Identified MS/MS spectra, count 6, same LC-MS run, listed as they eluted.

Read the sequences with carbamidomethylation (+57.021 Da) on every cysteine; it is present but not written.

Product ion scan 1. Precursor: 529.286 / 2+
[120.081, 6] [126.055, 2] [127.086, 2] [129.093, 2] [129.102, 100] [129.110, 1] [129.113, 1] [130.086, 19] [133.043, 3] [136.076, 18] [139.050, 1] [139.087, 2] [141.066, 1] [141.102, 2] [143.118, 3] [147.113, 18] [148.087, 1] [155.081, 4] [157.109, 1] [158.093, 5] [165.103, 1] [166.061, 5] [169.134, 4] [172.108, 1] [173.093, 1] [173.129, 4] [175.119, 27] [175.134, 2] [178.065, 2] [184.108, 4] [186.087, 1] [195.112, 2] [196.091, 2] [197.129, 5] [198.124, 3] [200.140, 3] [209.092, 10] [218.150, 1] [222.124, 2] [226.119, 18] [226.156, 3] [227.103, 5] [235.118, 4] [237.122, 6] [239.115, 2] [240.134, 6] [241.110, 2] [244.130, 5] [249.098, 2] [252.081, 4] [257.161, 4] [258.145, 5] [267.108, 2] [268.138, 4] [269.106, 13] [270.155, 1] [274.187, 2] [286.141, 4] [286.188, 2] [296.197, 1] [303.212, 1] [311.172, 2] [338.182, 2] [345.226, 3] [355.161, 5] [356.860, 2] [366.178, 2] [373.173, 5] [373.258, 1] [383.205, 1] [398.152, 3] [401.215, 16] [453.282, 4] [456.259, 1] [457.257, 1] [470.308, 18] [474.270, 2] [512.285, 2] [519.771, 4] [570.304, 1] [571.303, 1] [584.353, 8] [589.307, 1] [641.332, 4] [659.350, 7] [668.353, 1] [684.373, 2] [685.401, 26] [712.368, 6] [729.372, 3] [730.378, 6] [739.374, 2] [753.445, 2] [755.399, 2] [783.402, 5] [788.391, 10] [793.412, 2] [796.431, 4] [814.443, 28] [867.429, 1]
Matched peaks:
| m/z | ion |
|---|---|
| 175.119 | y1 +R |
| 274.187 | y2 +V |
| 373.258 | y3 +V |
| 470.308 | y4 +P |
| 584.353 | y5 +N |
| 685.401 | y6 +T |
| 814.443 | y7 +E |
| 244.130 | b2 +DK |
| 373.173 | b3 +E |
| 157.109 | y1-H2O |
| 158.093 | y1-NH3 |
| 257.161 | y2-NH3 |
| 453.282 | y4-NH3 |
| 796.431 | y7-H2O |
| 226.119 | b2-H2O |
| 227.103 | b2-NH3 |
| 355.161 | b3-H2O |
| 296.197 | internal-PVV |
| 311.172 | internal-NPV |
| 129.113 | imm. R |
Best candidate: DKETNPVVR [near certain, 99%]
Calculated monoisotopic mass: 1056.5564 Da | Protein: Inner membrane protein (TDE_1436, Q73MS1)
Likely co-fragmented peptide: MHEANEIGR (2+, m/z 528.75): b2 269.106, y3 345.226, b3 398.152, y4 474.270, y6 659.350, y7 788.391

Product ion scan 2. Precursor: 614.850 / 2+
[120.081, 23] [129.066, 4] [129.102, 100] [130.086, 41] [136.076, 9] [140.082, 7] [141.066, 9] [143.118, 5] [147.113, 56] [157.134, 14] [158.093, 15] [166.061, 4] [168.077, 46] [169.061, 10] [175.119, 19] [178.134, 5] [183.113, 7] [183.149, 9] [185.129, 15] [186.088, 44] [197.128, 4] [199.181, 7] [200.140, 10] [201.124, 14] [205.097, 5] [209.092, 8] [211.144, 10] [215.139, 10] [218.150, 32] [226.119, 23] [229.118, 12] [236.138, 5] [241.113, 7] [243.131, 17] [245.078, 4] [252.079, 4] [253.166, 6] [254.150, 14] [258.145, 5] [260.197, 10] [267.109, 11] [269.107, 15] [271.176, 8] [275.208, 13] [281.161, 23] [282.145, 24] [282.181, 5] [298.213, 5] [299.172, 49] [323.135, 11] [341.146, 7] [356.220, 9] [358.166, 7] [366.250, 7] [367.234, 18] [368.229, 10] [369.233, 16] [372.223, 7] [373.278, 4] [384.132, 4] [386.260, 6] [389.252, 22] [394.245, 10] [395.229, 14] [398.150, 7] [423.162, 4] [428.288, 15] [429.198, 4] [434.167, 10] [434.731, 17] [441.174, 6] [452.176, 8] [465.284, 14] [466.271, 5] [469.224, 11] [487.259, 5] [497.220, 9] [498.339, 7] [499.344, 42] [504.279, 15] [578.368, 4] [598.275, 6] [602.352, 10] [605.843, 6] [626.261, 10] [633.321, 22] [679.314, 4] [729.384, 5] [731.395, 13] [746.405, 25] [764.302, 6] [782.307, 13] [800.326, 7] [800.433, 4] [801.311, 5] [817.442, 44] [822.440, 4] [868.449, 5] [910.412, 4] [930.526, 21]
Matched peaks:
| m/z | ion |
|---|---|
| 147.113 | y1 +K |
| 275.208 | y2 +K |
| 389.252 | y3 +N |
| 504.279 | y4 +D |
| 633.321 | y5 +E |
| 746.405 | y6 +L |
| 817.442 | y7 +A |
| 930.526 | y8 +I |
| 186.088 | b2 +QG |
| 299.172 | b3 +I |
| 129.102 | y1-H2O |
| 130.086 | y1-NH3 |
| 372.223 | y3-NH3 |
| 729.384 | y6-NH3 |
| 168.077 | b2-H2O |
| 169.061 | b2-NH3 |
| 281.161 | b3-H2O |
| 282.145 | b3-NH3 |
| 394.245 | b4-H2O |
| 395.229 | b4-NH3 |
| 465.284 | b5-H2O |
| 466.271 | b5-NH3 |
| 578.368 | b6-H2O |
| 822.440 | b8-H2O |
| 158.093 | a2 |
| 271.176 | a3 |
| 605.843 | p-H2O++ |
| 157.134 | internal-IA-CO |
| 185.129 | internal-IA |
| 245.078 | internal-ED |
| 298.213 | internal-IIA |
| 429.198 | internal-ALED |
Best candidate: QGIIALEDNKK [near certain, 99%]
Calculated monoisotopic mass: 1227.6823 Da | Protein: Ion-translocating oxidoreductase complex subunit C (nqrA, Q73PG1)

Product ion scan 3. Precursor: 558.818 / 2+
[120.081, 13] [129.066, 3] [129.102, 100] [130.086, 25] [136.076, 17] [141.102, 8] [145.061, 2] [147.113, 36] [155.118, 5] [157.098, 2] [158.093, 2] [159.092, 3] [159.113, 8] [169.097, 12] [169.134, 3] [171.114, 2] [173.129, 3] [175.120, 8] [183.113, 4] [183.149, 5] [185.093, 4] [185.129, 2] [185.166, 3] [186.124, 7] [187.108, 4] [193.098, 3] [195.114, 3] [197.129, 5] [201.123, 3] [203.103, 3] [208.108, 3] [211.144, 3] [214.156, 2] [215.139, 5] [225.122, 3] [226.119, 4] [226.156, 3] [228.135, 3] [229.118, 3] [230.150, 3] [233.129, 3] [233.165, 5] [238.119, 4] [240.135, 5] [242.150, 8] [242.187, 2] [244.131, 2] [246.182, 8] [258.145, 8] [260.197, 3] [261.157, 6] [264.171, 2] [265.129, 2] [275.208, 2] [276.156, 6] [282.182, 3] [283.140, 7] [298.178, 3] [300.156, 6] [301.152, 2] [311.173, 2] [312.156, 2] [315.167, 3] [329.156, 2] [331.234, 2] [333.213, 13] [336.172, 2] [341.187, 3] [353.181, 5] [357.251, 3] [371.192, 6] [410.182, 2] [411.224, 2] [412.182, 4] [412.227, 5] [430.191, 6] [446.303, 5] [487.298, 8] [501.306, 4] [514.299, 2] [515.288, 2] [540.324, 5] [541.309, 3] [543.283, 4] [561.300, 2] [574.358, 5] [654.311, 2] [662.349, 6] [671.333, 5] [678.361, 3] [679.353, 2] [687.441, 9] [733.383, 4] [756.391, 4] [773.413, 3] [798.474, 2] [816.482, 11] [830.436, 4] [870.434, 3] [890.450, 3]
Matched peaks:
| m/z | ion |
|---|---|
| 147.113 | y1 +K |
| 246.182 | y2 +V |
| 333.213 | y3 +S |
| 446.303 | y4 +I |
| 574.358 | y5 +Q |
| 687.441 | y6 +I |
| 816.482 | y7 +E |
| 501.306 | y9++ +GK |
| 301.152 | b3 +DGK |
| 430.191 | b4 +E |
| 543.283 | b5 +I |
| 671.333 | b6 +Q |
| 336.172 | b6++ |
| 129.102 | y1-H2O |
| 130.086 | y1-NH3 |
| 798.474 | y7-H2O |
| 283.140 | b3-H2O |
| 412.182 | b4-H2O |
| 654.311 | b6-NH3 |
| 145.061 | a2 |
| 315.167 | internal-GKE |
| 353.181 | internal-EIQ-H2O |
| 371.192 | internal-EIQ |
Best candidate: DGKEIQISVK [near certain, 99%]
Calculated monoisotopic mass: 1115.6186 Da | Protein: Outer membrane hemin-binding protein A (TDE_2056, Q73L10)

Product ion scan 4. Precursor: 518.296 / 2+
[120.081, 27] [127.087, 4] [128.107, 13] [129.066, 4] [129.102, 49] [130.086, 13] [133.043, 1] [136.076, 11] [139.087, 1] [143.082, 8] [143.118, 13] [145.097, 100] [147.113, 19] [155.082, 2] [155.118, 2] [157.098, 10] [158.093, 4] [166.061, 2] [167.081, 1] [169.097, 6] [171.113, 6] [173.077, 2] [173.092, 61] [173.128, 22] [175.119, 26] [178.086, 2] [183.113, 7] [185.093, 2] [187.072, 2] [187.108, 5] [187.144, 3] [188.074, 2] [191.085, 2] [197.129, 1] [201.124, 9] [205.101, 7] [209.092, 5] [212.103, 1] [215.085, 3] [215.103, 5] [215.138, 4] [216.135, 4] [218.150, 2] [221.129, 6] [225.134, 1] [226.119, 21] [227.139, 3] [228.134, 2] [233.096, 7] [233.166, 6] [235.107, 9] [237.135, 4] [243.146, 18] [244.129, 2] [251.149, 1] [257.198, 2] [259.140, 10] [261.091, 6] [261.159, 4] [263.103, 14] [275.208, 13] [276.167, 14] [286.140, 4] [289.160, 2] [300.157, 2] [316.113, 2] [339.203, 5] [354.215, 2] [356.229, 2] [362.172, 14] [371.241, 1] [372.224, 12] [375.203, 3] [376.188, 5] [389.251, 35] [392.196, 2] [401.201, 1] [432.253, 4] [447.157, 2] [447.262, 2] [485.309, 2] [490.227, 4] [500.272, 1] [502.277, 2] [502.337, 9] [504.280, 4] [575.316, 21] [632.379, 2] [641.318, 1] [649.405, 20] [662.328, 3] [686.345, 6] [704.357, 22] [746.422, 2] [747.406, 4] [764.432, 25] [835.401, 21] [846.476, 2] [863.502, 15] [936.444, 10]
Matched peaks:
| m/z | ion |
|---|---|
| 147.113 | y1 +K |
| 275.208 | y2 +K |
| 389.251 | y3 +N |
| 502.337 | y4 +L |
| 649.405 | y5 +F |
| 764.432 | y6 +D |
| 863.502 | y7 +V |
| 432.253 | y7++ |
| 173.092 | b2 +TA |
| 129.102 | y1-H2O |
| 130.086 | y1-NH3 |
| 257.198 | y2-H2O |
| 371.241 | y3-H2O |
| 372.224 | y3-NH3 |
| 485.309 | y4-NH3 |
| 632.379 | y5-NH3 |
| 746.422 | y6-H2O |
| 747.406 | y6-NH3 |
| 846.476 | y7-NH3 |
| 155.082 | b2-H2O |
| 145.097 | a2 |
| 143.118 | internal-AV-CO |
| 171.113 | internal-AV |
| 187.108 | internal-VD-CO |
| 215.103 | internal-VD |
| 228.134 | internal-LN |
| 233.166 | internal-FL-CO |
| 235.107 | internal-DF-CO |
| 243.146 | internal-NK |
| 261.159 | internal-FL |
| 263.103 | internal-DF |
| 286.140 | internal-AVD |
| 356.229 | internal-LNK |
| 362.172 | internal-VDF |
| 375.203 | internal-FLN |
| 376.188 | internal-DFL |
| 120.081 | imm. F |
Best candidate: TAVDFLNKK [near certain, 99%]
Calculated monoisotopic mass: 1034.5760 Da | Protein: Peptidase T (pepT, Q73P74)
Likely co-fragmented peptide: VTMEADITR (2+, m/z 518.26): y1 175.119, b2 201.124, y2 276.167, y4 504.280, y5 575.316, y6 704.357, y7 835.401, y8 936.444

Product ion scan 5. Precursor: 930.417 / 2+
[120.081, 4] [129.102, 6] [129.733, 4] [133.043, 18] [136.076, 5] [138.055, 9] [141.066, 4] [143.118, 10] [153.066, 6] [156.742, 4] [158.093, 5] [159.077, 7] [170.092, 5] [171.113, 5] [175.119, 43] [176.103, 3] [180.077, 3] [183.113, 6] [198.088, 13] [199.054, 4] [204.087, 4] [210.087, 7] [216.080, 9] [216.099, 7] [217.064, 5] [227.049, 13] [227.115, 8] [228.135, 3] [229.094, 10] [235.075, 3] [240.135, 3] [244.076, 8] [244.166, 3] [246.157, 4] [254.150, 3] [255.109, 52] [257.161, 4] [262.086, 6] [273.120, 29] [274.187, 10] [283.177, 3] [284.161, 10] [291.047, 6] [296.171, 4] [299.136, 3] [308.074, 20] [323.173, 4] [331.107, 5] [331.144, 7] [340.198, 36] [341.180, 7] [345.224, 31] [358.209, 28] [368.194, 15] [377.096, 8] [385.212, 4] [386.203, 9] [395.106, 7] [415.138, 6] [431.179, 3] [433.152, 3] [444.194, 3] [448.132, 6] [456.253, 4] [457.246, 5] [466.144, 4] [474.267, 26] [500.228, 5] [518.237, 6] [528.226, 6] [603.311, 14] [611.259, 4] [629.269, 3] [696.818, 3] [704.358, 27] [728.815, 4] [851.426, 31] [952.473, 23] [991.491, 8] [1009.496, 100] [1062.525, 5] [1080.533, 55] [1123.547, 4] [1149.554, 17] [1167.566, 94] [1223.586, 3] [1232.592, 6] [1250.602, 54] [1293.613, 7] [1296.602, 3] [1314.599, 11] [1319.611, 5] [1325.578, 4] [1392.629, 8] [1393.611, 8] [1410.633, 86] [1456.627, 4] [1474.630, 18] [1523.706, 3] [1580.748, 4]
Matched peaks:
| m/z | ion |
|---|---|
| 175.119 | y1 +R |
| 274.187 | y2 +V |
| 345.224 | y3 +A |
| 474.267 | y4 +E |
| 603.311 | y5 +E |
| 704.358 | y6 +T |
| 851.426 | y7 +F |
| 952.473 | y8 +T |
| 1009.496 | y9 +G |
| 1080.533 | y10 +A |
| 1167.566 | y11 +S |
| 1314.599 | y12 +M[Oxidation] |
| 1474.630 | y13 +C |
| 216.099 | b3 +GGT |
| 273.120 | b4 +G |
| 386.203 | b5 +I |
| 158.093 | y1-NH3 |
| 257.161 | y2-NH3 |
| 456.253 | y4-H2O |
| 991.491 | y9-H2O |
| 1062.525 | y10-H2O |
| 1149.554 | y11-H2O |
| 1250.602 | y12-CH4SO |
| 1410.633 | y13-CH4SO |
| 1456.627 | y13-H2O |
| 728.815 | y13-H2O++ |
| 1580.748 | y15-CH4SO |
| 198.088 | b3-H2O |
| 255.109 | b4-H2O |
| 368.194 | b5-H2O |
| 528.226 | b6-H2O |
| 629.269 | b7-CH4SO |
| 358.209 | a5 |
| 141.066 | internal-GT-H2O |
| 143.118 | internal-GI-CO |
| 159.077 | internal-GT |
| 171.113 | internal-GI |
| 217.064 | internal-M[Oxidation]S-H2O |
| 235.075 | internal-M[Oxidation]S |
| 308.074 | internal-CM[Oxidation] |
| 331.144 | internal-GIC |
| 377.096 | internal-CM[Oxidation]S-H2O |
| 395.106 | internal-CM[Oxidation]S |
| 431.179 | internal-TEEA |
| 466.144 | internal-CM[Oxidation]SA |
| 120.081 | imm. F |
| 133.043 | imm. C(cam) |
Best candidate: GGTGICM[Oxidation]SAGTFTEEAVR [near certain, 99%]
Calculated monoisotopic mass: 1858.8189 Da | Protein: TPR domain protein (TDE_2672, Q73JA3)

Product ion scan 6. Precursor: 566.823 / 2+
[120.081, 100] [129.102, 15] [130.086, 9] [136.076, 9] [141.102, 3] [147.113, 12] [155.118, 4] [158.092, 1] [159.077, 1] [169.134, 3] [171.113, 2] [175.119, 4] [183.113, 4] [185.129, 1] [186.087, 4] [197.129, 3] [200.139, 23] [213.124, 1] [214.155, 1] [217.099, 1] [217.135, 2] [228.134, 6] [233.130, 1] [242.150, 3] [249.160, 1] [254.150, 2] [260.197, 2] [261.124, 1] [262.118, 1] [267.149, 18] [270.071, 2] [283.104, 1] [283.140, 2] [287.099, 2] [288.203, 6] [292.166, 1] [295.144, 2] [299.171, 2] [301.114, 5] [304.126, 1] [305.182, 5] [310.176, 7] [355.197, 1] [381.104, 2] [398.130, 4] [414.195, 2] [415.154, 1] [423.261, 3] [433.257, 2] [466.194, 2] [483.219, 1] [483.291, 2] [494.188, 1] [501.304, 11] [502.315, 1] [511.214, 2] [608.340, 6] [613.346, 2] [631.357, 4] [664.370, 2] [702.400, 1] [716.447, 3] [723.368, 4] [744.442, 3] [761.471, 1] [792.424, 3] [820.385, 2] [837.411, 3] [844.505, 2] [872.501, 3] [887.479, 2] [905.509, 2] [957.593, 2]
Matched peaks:
| m/z | ion |
|---|---|
| 147.113 | y1 +K |
| 305.182 | y3 +GT |
| 501.304 | y5 +PV |
| 664.370 | y6 +Y |
| 792.424 | y8 +GA |
| 905.509 | y9 +L |
| 228.134 | b2 +NI |
| 129.102 | y1-H2O |
| 130.086 | y1-NH3 |
| 483.291 | y5-H2O |
| 242.150 | y5-H2O++ |
| 200.139 | a2 |
| 254.150 | internal-PVG |
| 355.197 | internal-PVGT |
| 136.076 | imm. Y |
Best candidate: NILGAYPVGTK [near certain, 99%]
Calculated monoisotopic mass: 1131.6288 Da | Protein: HD domain-containing protein (TDE_1299, Q73N57)

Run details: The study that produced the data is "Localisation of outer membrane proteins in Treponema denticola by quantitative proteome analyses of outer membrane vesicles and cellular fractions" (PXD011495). The sample material stems from Treponema denticola ATCC 35405. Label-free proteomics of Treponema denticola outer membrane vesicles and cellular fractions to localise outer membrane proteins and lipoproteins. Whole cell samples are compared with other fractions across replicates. Proteolytic enzyme: trypsin. The fragmentation method was HCD, and the measurements were made on Q Exactive.